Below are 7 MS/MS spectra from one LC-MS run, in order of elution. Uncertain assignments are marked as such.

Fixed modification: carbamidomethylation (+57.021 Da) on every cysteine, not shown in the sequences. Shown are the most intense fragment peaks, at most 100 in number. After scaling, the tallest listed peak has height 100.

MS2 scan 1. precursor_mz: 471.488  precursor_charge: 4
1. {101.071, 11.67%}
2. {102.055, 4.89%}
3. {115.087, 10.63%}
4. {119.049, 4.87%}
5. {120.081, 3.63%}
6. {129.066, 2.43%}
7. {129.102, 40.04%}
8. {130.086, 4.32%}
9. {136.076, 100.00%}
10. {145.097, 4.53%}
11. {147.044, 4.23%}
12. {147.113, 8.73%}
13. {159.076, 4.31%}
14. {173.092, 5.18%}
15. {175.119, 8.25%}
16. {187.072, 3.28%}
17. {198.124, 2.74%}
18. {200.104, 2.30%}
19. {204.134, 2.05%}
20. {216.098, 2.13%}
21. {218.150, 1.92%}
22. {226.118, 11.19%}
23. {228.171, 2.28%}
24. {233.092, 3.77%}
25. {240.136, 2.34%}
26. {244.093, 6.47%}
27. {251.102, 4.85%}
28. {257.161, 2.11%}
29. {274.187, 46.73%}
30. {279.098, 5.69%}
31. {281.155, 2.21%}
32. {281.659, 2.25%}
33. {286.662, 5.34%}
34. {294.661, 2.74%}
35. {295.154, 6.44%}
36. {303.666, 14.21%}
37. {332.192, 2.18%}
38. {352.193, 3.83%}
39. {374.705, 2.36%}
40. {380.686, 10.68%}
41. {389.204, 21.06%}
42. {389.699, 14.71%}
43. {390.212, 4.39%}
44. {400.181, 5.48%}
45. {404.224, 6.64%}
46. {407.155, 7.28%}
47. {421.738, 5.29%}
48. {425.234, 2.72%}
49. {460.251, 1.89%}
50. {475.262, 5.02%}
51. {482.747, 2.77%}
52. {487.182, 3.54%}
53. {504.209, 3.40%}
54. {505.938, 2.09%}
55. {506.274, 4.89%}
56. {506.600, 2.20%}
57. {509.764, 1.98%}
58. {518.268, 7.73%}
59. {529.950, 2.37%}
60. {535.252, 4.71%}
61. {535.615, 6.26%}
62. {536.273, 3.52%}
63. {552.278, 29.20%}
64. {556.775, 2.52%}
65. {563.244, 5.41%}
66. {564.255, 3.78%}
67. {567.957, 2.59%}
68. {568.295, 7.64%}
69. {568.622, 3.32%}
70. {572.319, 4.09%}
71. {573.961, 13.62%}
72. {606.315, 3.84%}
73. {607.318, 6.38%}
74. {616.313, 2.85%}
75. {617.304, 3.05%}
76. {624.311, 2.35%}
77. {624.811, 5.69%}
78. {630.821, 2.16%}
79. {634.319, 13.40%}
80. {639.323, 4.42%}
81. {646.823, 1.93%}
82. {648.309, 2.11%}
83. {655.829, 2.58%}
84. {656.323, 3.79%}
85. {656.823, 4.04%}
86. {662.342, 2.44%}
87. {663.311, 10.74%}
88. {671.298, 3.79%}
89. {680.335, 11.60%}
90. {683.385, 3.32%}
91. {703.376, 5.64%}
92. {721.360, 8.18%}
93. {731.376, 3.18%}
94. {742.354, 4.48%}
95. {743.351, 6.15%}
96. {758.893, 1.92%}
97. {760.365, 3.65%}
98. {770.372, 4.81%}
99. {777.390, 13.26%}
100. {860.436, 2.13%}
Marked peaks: y1 +K (147.113), y2 +A (218.150), y3 +N (332.192), y4 +Q (460.251), y5 +F (607.318), y6 +N (721.360), y7^2+ +K (425.234), y8^2+ +D (482.747), y9^2+ +A (518.268), y11^2+ +EI (639.323), y12^2+ +K (703.376), y14^3+ +AQ (535.615), y15^2+ +D (860.436), y15^3+ (573.961), b2 +YD (279.098), y1-H2O (129.102), y1-NH3 (130.086), y11-NH3^2+ (630.821), y13-NH3^2+ (758.893), a2 (251.102), int(KNF) (390.212), Q immonium (101.071), E immonium (102.055), F immonium (120.081), Y immonium (136.076)
Possible peptides:
1. YDAQKEIADKNFQNAK | 99%
Calculated mass: 1881.9221 Da
Likely also present: VKNEYPQYDVR (3+), giving y1 (175.119), b2 (228.171), y2 (274.187), y4 (552.278), b5 (634.319), y5 (680.335), b6 (731.376), y6 (777.390)

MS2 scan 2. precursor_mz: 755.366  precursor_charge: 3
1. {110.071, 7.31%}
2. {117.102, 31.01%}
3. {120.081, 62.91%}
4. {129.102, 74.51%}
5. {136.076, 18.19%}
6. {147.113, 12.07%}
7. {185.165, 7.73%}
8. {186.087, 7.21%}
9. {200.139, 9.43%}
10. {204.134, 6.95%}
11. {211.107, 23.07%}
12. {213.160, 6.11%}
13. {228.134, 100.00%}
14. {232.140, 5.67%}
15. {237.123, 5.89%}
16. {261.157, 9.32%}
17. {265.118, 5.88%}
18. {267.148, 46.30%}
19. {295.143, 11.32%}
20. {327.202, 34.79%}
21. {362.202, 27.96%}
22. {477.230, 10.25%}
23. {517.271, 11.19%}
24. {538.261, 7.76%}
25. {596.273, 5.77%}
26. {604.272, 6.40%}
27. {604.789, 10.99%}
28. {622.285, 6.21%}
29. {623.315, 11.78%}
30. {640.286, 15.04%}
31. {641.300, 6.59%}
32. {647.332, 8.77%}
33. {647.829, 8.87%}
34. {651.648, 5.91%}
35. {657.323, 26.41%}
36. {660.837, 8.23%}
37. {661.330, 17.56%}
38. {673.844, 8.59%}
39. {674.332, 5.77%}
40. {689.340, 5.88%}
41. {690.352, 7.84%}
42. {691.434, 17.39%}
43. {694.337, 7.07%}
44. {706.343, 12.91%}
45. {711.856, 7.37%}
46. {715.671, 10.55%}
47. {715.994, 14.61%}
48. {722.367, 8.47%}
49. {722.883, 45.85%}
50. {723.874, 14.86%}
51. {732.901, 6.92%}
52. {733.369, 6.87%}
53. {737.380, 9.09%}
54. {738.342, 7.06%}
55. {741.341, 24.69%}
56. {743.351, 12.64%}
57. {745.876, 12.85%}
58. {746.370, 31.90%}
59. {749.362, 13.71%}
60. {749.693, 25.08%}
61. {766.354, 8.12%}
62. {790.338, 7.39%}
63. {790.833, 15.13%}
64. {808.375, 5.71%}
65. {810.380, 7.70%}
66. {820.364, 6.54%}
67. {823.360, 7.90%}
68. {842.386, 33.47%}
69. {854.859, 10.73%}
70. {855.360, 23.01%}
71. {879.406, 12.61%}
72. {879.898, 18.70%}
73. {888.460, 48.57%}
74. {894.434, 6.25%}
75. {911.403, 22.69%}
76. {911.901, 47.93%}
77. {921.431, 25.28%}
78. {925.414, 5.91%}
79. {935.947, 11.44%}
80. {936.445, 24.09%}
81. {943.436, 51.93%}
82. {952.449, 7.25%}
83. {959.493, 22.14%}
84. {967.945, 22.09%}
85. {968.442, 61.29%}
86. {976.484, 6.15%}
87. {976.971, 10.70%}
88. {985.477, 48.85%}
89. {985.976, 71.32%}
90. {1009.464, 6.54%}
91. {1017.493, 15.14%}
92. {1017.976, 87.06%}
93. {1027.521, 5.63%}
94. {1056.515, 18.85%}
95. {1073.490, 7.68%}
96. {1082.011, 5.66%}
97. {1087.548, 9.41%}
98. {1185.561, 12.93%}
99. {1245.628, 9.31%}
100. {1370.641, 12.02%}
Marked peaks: y1 +K (147.113), y2 +G (204.134), y3 +G (261.157), y4 +T (362.202), y5 +D (477.230), y6 +Y (640.286), y7 +T (741.341), y8 +T (842.386), y9 +T (943.436), y10 +L (1056.515), y11 +E (1185.561), y13 +GQ (1370.641), y17^2+ (921.431), y18^2+ +K (985.477), y18^3+ (657.323), y19^3+ +F (706.343), b2 +FF (295.143), b4 +KD (538.261), b6 +NN (766.354), b10^2+ (604.789), b11^2+ +L (661.330), b12^2+ +T (711.856), y1-H2O (129.102), y6-H2O (622.285), y9-H2O (925.414), y18-NH3^2+ (976.971), b10-NH3^2+ (596.273), a2 (267.148), precursor-H2O^3+ (749.362), precursor-NH3^3+ (749.693), F immonium (120.081), Y immonium (136.076), y18^2+ M+1 (985.976)
Possible peptides:
1. FFKDNNKGQELTTTYDTGGK | 99%
Calculated mass: 2263.0757 Da

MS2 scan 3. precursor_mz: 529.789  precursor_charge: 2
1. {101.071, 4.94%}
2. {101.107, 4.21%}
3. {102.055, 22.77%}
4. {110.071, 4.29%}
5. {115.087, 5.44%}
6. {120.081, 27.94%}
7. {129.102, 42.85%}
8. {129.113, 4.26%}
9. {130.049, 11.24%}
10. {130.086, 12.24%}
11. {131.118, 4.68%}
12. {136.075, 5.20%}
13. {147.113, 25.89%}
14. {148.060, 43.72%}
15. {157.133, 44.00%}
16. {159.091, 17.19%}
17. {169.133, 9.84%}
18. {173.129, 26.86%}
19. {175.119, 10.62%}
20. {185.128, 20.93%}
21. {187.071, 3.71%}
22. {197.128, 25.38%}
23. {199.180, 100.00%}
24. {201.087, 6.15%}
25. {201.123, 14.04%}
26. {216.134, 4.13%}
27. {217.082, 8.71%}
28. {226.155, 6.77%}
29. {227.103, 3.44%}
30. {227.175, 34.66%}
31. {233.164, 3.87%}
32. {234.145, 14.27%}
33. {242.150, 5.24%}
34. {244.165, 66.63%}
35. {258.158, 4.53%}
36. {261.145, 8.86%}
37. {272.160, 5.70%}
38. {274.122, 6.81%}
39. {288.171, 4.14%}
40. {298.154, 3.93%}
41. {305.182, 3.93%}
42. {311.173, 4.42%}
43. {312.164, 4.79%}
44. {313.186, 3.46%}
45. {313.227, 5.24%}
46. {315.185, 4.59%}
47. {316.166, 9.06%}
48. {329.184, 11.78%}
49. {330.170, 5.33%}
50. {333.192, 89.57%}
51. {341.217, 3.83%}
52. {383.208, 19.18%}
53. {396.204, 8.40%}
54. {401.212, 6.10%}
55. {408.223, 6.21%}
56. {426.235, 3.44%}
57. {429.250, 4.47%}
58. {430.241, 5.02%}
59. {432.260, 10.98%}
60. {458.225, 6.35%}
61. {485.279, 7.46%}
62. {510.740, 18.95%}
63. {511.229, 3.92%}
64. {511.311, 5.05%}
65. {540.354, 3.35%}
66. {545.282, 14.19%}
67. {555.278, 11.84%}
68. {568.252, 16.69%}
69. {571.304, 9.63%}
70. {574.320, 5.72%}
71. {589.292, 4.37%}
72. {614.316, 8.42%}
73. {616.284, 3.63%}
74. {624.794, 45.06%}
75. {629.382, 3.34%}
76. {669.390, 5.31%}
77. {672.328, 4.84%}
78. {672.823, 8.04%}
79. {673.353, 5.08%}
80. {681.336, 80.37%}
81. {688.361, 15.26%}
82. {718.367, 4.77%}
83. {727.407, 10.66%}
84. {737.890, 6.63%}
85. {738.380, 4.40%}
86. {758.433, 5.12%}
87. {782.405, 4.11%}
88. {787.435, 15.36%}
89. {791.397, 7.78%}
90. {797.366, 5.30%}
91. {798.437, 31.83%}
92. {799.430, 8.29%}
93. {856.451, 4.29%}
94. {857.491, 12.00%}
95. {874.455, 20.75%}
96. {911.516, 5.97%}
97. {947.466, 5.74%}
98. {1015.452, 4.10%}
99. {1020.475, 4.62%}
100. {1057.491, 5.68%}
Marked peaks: y1 +E (148.060), y2 +L (261.145), y6 (718.367), y8 +GV (874.455), b2 +AL (185.128), b3 +G (242.150), b4 +V (341.217), b6 +KA (540.354), b7 +E (669.390), b8 +E (798.437), b9 +L (911.516), y1-H2O (130.049), y7-H2O (799.430), y8-H2O (856.451), b5-H2O^2+ (226.155), a2 (157.133), K immonium (101.107), E immonium (102.055)
Possible peptides:
1. ALGVKAEELE | 99%
Calculated mass: 1057.5655 Da

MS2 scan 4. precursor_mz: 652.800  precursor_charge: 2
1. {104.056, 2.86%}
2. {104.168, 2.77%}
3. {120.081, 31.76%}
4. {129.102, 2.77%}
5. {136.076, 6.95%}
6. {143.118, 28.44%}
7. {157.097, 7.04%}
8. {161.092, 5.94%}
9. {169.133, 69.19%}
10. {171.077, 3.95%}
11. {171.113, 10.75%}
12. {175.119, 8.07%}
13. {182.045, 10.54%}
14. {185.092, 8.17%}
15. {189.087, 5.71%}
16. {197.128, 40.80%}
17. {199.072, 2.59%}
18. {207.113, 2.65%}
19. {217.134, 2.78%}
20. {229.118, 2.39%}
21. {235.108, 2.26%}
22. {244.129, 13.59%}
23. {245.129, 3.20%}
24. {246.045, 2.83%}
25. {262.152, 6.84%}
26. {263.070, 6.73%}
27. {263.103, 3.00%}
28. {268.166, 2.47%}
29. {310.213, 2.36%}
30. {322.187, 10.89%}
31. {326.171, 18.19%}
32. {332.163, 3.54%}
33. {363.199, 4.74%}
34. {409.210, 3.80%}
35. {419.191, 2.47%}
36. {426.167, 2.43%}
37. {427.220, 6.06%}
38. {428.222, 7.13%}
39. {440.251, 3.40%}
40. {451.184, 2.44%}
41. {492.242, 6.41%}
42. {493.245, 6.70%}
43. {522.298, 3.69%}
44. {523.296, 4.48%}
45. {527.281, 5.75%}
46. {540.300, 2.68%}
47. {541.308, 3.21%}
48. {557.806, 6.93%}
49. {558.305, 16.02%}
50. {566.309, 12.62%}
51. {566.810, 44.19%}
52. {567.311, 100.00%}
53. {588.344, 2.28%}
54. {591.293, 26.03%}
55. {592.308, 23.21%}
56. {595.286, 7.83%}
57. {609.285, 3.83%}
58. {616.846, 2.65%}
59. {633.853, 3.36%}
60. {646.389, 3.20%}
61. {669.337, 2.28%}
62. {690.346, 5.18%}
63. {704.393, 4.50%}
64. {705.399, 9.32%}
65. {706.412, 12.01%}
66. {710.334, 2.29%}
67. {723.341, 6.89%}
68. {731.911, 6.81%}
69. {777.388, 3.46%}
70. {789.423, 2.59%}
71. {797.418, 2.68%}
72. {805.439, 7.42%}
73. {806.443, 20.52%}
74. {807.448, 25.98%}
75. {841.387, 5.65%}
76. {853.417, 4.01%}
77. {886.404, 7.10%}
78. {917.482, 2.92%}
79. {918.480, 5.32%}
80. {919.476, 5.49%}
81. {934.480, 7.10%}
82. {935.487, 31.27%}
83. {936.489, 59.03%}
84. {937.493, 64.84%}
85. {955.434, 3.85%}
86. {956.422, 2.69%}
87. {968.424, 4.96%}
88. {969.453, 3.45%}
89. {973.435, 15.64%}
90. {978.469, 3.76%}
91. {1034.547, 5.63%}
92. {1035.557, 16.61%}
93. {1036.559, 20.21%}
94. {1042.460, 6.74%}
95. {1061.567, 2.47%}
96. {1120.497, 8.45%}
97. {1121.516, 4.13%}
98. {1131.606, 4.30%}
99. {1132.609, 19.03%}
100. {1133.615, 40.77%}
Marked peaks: y1 +R (175.119), y2 +F (322.187), y5 +GTD (595.286), y6 +Q (723.341), y7 +Y (886.404), y8 +S (973.435), y9 +F (1120.497), y10^2+ +P (609.285), b2 +SP (185.092), b3 +F (332.163), b4 +S (419.191), y8-H2O (955.434), a2 (157.097), F immonium (120.081), Y immonium (136.076)
Possible peptides:
1. SPFSYQGTDFR | 90%
Calculated mass: 1303.5833 Da

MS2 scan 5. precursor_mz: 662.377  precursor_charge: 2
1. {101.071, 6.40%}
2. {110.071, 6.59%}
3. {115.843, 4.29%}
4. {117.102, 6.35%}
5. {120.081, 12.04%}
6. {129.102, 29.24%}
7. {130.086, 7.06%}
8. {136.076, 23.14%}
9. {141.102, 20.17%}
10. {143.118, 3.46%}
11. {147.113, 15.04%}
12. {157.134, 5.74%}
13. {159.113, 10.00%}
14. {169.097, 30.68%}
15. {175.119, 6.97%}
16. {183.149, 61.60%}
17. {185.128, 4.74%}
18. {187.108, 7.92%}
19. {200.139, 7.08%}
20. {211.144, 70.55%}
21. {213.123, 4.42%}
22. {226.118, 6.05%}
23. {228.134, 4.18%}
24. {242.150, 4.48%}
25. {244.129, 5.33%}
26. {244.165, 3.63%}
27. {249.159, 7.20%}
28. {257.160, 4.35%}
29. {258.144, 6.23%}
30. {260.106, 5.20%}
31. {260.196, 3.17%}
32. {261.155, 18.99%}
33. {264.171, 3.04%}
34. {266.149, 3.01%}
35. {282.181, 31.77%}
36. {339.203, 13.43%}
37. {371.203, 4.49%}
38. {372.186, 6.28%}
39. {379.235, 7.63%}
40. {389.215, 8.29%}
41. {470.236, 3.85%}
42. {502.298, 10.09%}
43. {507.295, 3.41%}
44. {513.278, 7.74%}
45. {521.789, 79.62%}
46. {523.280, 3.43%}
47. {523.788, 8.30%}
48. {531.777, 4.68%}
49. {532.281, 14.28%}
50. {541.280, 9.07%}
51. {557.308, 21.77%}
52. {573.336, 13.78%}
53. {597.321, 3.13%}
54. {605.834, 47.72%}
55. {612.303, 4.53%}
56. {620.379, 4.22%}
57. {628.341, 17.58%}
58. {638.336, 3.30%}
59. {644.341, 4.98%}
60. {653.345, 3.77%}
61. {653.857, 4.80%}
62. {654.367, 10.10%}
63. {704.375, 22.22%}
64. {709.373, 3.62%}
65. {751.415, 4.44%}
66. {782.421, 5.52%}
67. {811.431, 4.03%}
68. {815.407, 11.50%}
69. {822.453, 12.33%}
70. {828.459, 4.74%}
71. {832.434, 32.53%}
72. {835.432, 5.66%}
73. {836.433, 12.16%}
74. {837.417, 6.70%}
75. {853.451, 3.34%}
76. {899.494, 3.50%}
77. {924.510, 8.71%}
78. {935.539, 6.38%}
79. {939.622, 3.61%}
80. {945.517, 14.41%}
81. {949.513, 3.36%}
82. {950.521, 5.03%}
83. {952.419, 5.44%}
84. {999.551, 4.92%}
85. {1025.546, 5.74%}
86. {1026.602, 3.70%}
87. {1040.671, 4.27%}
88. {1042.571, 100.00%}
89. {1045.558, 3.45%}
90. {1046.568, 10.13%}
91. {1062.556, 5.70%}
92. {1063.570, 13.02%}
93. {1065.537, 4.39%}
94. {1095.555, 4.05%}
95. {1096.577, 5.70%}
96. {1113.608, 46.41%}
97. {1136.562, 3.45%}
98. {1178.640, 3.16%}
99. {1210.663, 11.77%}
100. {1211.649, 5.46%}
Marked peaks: y1 +K (147.113), y2 +N (261.155), y3 +Q (389.215), y4 +L (502.298), y5 +A (573.336), y6 +M (704.375), y7 +Q (832.434), y8 +I (945.517), y9 +P (1042.571), y9^2+ (521.789), y10 +A (1113.608), y10^2+ (557.308), y11 +P (1210.663), y11^2+ (605.834), b2 +LP (211.144), b3 +A (282.181), b4 +P (379.235), b6 +IQ (620.379), b7 +M (751.415), b8 +A (822.453), b9 +L (935.539), y1-H2O (129.102), y1-NH3 (130.086), y2-NH3 (244.129), y3-H2O (371.203), y3-NH3 (372.186), y7-NH3 (815.407), y9-NH3 (1025.546), y9-NH3^2+ (513.278), y10-NH3 (1096.577), y11-NH3^2+ (597.321), b3-H2O (264.171), b10-NH3 (1046.568), a2 (183.149), precursor-NH3^2+ (653.857), int(PA-CO) (141.102), int(AL-CO) (157.134), int(PA) (169.097), int(AL) (185.128), int(IQ) (242.150), int(QM) (260.106), int(PAP) (266.149), int(PIQ) (339.203), int(PAPIQ) (507.295), int(PIQMA) (541.280), int(PAPIQM) (638.336), int(PIQMAL) (654.367), Q immonium (101.071)
Possible peptides:
1. LPAPIQMALQNK | 50%
2. LPAPIQMAIQNK | 50%
Likely also present: KLSPENAAIYASLPEGVAR (3+), giving y1 (175.119), y6 (628.341), b8 (811.431), y8 (828.459), y9 (899.494), b9 (924.510), y10 (1062.556)

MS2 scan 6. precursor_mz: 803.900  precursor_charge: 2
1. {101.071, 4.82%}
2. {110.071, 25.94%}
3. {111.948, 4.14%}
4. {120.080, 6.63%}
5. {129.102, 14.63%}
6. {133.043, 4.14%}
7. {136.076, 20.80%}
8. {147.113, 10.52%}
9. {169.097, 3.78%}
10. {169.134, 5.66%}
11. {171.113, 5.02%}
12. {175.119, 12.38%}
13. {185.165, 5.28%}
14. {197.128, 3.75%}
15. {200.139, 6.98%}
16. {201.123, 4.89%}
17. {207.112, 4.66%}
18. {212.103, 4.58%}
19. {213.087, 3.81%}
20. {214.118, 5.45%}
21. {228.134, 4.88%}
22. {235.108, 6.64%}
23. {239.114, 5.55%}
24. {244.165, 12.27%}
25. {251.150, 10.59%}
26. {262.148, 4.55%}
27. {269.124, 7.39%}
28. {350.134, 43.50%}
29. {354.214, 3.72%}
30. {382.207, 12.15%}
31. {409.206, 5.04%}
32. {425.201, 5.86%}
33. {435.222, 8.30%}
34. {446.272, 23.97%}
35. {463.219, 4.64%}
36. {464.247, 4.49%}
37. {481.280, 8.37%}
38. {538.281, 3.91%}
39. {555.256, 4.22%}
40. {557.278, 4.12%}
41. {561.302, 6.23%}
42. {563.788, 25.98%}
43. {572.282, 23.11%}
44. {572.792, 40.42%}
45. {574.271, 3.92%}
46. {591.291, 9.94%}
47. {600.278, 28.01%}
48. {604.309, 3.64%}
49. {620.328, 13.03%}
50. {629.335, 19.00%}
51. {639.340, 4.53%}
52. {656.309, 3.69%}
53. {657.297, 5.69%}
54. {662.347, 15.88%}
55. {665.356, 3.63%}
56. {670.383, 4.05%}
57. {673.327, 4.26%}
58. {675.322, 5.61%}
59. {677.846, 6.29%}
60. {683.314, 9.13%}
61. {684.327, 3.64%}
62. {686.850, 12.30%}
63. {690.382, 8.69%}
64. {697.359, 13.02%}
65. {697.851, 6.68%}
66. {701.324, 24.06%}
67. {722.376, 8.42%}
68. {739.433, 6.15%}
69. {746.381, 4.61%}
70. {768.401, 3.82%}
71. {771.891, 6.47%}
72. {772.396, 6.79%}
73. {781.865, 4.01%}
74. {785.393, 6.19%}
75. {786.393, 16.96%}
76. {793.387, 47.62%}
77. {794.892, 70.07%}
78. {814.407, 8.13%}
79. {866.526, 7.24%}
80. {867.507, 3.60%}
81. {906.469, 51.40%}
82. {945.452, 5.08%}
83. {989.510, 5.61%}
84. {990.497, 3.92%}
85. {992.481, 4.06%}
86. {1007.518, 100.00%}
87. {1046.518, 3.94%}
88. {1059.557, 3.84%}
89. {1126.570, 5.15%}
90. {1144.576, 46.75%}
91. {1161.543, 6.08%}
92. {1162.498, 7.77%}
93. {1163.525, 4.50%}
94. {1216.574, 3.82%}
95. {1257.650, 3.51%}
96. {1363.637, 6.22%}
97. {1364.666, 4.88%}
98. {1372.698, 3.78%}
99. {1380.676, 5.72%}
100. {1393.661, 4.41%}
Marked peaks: y1 +R (175.119), y2 +S (262.148), y4 +AI (446.272), y5 +D (561.302), y6 +T (662.347), y7 +M (793.387), y8 +I (906.469), y9 +T (1007.518), y10 +H (1144.576), y10^2+ (572.792), y11 +L (1257.650), y11^2+ (629.335), y12 +D (1372.698), y12^2+ (686.850), b2 +YA (235.108), b3 +D (350.134), b4 +L (463.219), b5 +H (600.278), b6 +T (701.324), b7 +I (814.407), b8 +M (945.452), b12^2+ (673.327), y9-H2O (989.510), y9-NH3 (990.497), y10-H2O (1126.570), y10-H2O^2+ (563.788), y11-H2O^2+ (620.328), y12-H2O^2+ (677.846), b6-H2O (683.314), a2 (207.112), a4 (435.222), a5 (572.282), precursor-H2O^2+ (794.892), int(IS) (201.123), int(HT) (239.114), int(LH) (251.150), H immonium (110.071), Y immonium (136.076)
Possible peptides:
1. YADLHTIMTDAISR | 99%
Calculated mass: 1605.7821 Da

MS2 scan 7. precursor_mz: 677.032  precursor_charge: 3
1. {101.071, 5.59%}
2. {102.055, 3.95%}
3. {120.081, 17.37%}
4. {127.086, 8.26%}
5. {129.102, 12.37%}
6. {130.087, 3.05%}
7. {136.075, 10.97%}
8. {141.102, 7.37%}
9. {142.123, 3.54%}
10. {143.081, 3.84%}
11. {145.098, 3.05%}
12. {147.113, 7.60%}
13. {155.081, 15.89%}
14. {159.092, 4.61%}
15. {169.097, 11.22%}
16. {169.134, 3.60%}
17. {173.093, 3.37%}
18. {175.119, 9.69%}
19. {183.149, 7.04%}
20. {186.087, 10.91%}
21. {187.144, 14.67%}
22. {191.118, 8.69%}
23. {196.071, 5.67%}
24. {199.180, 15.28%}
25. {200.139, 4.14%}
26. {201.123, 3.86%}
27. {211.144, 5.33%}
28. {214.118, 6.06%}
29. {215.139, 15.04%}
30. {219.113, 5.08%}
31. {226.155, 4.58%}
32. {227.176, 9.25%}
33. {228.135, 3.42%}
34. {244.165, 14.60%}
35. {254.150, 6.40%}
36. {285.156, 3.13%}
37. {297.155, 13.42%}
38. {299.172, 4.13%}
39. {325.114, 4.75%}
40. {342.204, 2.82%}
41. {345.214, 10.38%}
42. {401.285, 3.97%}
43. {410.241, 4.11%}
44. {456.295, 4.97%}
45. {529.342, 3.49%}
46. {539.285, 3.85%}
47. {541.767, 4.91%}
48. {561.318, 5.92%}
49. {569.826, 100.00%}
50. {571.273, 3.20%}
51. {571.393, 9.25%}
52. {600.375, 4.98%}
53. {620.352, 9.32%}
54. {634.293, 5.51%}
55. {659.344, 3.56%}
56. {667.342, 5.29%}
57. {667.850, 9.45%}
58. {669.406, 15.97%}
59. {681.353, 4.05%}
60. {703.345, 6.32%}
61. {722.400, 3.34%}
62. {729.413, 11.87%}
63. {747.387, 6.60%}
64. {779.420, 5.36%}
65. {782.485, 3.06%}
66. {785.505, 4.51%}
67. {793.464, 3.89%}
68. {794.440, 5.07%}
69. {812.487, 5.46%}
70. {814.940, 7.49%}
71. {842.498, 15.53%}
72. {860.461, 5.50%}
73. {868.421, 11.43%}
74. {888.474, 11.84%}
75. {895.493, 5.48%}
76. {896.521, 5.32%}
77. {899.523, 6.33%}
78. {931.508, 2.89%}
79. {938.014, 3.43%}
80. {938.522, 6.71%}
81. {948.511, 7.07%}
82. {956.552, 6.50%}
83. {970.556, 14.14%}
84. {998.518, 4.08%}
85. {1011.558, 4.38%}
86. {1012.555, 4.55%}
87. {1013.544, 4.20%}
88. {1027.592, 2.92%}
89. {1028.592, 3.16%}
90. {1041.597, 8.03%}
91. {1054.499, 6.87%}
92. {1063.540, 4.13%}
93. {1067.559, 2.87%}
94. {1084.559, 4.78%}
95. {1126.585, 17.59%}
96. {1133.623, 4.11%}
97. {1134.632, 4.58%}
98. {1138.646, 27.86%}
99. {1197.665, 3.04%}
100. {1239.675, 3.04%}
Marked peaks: y1 +K (147.113), y9 (1013.544), y11 +LA (1197.665), y13^2+ +FV (722.400), y14^2+ +N (779.420), y15^2+ +A (814.940), y16^2+ +F (888.474), y17^2+ +V (938.014), b2 +GP (155.081), b3 +V (254.150), y1-H2O (129.102), y1-NH3 (130.087), y2-H2O (200.139), y2-NH3 (201.123), a2 (127.086), a3 (226.155), E immonium (102.055), F immonium (120.081), y17^2+ M+1 (938.522)
Possible peptides:
1. GPVFANFVLADEINRAPAK | 90%
Calculated mass: 2028.0793 Da
Likely also present: ITPAQLEAAITPK (2+), giving b2 (215.139), y2 (244.165), y3 (345.214), y6 (600.375), y7 (729.413), y8 (842.498), b9 (895.493), y9 (970.556), y10 (1041.597), y11 (1138.646)

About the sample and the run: Enzyme: trypsin. MS2 spectra: HCD, acquired on Orbitrap Exploris 480.